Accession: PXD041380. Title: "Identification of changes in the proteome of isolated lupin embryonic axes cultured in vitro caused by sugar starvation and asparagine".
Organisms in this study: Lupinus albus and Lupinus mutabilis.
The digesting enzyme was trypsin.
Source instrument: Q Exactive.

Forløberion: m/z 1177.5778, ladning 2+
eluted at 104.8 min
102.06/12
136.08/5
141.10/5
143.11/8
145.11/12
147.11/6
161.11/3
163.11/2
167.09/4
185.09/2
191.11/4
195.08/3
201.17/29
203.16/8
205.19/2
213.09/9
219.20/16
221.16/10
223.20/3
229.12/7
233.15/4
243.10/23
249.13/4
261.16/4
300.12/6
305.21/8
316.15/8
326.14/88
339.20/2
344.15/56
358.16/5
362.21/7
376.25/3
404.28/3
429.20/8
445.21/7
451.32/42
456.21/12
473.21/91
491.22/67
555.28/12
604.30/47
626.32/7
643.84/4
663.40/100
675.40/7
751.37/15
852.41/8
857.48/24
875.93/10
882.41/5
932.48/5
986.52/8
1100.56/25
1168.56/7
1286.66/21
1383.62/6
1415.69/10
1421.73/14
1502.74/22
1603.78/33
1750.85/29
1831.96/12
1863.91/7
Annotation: 451.32 (y1), 663.40 (y3), 857.48 (y5), 986.52 (y6), 1100.56 (y7), 1286.66 (y9), 643.84 (y9 2+), 1415.69 (y10), 1502.74 (y11), 1603.78 (y12), 1750.85 (y13), 875.93 (y13 2+), 1863.91 (y14), 932.48 (y14 2+), 243.10 (b2), 344.15 (b3), 491.22 (b4), 604.30 (b5), 751.37 (b6), 852.41 (b7), 326.14 (b3-H2O), 473.21 (b4-H2O), 316.15 (a3), 1168.56 (precursor-H2O 2+), 213.09 (int(PD)), 249.13 (int(TF)), 261.16 (int(FL)), 362.21 (int(TFL)), 305.21 (whole tag)
First choice: [+42.0106]-AETFLFTSESVNEGHPDK[+304.2054] (99%)
Modifications: acetylation on the N-terminus and an iTRAQ 8-plex tag on K18 | Matched intensity: 75% | Cleavages seen: 13 of 17 | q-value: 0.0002